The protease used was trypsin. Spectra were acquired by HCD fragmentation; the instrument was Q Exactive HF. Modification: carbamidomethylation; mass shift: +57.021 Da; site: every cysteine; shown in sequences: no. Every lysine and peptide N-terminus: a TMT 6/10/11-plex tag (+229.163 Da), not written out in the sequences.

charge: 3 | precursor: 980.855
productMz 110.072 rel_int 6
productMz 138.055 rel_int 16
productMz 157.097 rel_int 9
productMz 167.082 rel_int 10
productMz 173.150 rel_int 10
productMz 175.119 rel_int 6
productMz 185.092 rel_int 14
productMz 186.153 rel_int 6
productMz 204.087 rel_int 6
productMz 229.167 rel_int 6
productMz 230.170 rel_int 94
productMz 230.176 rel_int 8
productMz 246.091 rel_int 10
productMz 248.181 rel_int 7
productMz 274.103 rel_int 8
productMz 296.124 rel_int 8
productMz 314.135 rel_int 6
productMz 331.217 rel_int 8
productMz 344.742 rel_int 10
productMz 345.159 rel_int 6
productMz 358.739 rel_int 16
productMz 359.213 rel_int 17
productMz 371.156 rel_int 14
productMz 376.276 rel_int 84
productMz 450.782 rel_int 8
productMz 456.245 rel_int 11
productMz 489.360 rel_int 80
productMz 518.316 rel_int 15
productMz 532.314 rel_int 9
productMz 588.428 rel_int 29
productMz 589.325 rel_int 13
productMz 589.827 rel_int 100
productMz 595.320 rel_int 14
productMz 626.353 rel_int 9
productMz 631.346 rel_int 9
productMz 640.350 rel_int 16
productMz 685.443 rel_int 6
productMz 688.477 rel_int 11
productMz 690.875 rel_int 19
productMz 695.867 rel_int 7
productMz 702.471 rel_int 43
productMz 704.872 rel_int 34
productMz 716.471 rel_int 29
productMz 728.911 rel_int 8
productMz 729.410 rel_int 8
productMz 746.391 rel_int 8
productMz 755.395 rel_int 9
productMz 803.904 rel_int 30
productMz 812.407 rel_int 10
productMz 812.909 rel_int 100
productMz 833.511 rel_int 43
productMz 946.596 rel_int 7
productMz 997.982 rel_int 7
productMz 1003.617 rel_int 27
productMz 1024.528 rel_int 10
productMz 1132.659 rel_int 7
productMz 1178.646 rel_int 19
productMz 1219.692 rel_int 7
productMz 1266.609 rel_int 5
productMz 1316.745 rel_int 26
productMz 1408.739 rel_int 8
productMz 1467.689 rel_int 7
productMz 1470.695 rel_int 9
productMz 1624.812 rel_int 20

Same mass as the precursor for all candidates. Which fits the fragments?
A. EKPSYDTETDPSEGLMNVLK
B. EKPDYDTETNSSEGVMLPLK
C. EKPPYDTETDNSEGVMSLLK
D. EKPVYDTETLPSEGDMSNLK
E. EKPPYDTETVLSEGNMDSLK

Answer: A

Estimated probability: 99%
Explained peaks: internal PS-28 (157.097), internal PS-18 (167.082), internal PS (185.092), cleaved tag (230.170), internal MN (246.091), internal SEG (274.103), internal TDP-18 (296.124), internal TDP (314.135), a1 (331.217), internal MNV (345.159), b2^2 (358.739), b1 (359.213), internal PSEG (371.156), y1 (376.276), b4^2 (450.782), y2 (489.360), b5^2 (532.314), y3 (588.428), b6^2 (589.827), b7-18^2 (631.346), b7^2 (640.350), y4-17 (685.443), a2 (688.477), b8-18^2 (695.867), y4 (702.471), b8^2 (704.872), b2 (716.471), b9-18^2 (746.391), b9^2 (755.395), b10-18^2 (803.904), b10^2 (812.909), y5 (833.511), y6 (946.596), b14^2 (997.982), y7 (1003.617), y8 (1132.659), b6 (1178.646), y9 (1219.692), y10 (1316.745), b8 (1408.739), b10 (1624.812)